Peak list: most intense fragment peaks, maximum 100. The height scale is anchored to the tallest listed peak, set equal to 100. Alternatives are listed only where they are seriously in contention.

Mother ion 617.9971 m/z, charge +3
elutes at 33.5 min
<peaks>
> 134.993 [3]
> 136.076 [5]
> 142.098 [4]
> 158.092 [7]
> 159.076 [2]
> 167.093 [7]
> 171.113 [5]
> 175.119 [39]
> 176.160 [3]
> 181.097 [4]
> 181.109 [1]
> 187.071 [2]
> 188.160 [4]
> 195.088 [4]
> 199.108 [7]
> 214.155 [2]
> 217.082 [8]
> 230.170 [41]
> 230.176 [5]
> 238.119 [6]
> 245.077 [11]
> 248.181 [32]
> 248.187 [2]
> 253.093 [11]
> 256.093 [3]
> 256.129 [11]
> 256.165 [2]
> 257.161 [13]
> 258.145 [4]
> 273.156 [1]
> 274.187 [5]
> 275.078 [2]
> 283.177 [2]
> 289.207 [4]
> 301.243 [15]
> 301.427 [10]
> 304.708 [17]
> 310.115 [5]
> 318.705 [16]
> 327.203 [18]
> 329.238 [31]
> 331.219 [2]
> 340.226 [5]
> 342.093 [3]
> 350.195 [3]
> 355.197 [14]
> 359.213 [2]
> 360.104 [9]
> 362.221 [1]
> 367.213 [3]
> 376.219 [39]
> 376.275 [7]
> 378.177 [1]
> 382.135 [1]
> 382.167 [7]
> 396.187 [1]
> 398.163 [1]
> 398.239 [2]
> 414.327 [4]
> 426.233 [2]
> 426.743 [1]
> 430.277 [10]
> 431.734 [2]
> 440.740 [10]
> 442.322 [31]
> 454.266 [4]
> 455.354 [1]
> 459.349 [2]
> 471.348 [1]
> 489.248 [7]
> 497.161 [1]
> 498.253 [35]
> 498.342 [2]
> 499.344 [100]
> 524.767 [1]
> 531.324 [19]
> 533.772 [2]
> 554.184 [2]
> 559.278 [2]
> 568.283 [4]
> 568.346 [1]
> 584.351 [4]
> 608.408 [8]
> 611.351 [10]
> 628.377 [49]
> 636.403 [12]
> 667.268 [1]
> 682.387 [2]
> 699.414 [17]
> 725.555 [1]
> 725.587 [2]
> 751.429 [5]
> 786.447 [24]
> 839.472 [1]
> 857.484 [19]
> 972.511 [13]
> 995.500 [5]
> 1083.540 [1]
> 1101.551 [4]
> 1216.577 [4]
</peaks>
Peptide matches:
1) [TMT6plex]-VIGHDEDASAPTGVVR (prob. 0.99)
Formula: C76[13C]4H131N22[15N]O27 | Calculated monoisotopic mass: 1850.9689 Da | Share of listed intensity explained: 81% | Bond coverage: 14 of 15 | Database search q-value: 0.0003
Fragment matches: 158.092 y1-NH3, 159.076 AS internal, 167.093 GH-CO internal, 171.113 IG internal, 175.119 y1, 181.097 PT-H2O internal, 187.071 DA internal, 195.088 GH internal, 199.108 PT internal, 217.082 DE-CO internal, 230.170 tag ion, 238.119 SAP-H2O internal, 245.077 DE internal, 253.093 HD internal, 256.129 SAP internal, 256.165 GVV internal, 257.161 y2-NH3, 258.145 TGV internal, 274.187 y2, 301.243 a1, 310.115 GHD internal, 318.705 b4++, 329.238 b1, 342.093 DED-H2O internal, 355.197 PTGV internal, 360.104 DED internal, 367.213 b5-H2O++, 376.219 b5++, 382.135 HDE internal, 414.327 a2, 430.277 y4, 431.734 b6-H2O++, 440.740 b6++, 442.322 b2, 454.266 PTGVV internal, 471.348 a3, 489.248 b7-H2O++, 497.161 HDED internal, 498.253 b7++, 499.344 b3, 524.767 b8-H2O++, 531.324 y5, 533.772 b8++, 568.283 b9-H2O++, 608.408 a4, 611.351 y6-NH3, 628.377 y6, 636.403 b4, 682.387 y7-NH3, 699.414 y7, 751.429 b5, 786.447 y8, 839.472 y9-H2O, 857.484 y9, 972.511 y10, 995.500 b7, 1083.540 y11-H2O, 1101.551 y11, 1216.577 y12

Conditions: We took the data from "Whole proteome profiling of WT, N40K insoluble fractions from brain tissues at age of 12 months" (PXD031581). Source species: Mus musculus. Conditions of this sample: run type: fraction series; material: hippocampus; time: 12 months of age; extract: RIPA-insoluble fraction (8 M urea, 2% SDS); tmt mix: wild type and N40K transgenic; fraction: 29. Digested with trypsin. Measured on Q Exactive HF (HCD).